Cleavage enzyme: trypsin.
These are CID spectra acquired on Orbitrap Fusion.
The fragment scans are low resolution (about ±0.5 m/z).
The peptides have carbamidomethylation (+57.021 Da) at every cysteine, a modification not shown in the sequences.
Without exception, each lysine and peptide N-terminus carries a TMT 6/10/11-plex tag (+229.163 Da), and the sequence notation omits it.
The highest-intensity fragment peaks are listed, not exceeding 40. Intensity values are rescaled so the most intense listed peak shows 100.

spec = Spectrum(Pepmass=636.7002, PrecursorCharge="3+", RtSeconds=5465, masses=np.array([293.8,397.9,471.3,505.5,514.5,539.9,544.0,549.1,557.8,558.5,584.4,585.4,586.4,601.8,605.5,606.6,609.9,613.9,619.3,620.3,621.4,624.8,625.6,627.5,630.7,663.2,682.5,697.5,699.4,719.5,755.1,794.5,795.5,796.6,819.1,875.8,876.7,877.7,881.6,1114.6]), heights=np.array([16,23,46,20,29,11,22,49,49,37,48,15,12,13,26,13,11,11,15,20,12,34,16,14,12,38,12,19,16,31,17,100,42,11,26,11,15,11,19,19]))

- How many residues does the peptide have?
  It contains 16 residues.

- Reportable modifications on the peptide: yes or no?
  No, nothing to report.

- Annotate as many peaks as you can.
  y4 = 471.3, y5 = 584.4, y6 = 697.5, y7 = 794.5, y7^2 = 397.9, y8 = 881.6, y12^2 = 605.5, b3^2 = 293.8, b4 = 699.4, b8^2 = 514.5, b9 = 1114.6, b9^2 = 557.8, b11^2 = 663.2, b12^2 = 719.5, b13^2 = 755.1, b14^2 = 819.1, b4-NH3 = 682.5, b8-H2O^2 = 505.5, precursor-H2O^3 = 630.7, y5 isotope = 585.4, y7 isotope = 795.5

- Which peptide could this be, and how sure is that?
  RAELPGSSSPLLAQPR
Probability: 0.99
Could also be: none

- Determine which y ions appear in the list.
  y4, y5, y6, y7, y8 and y12.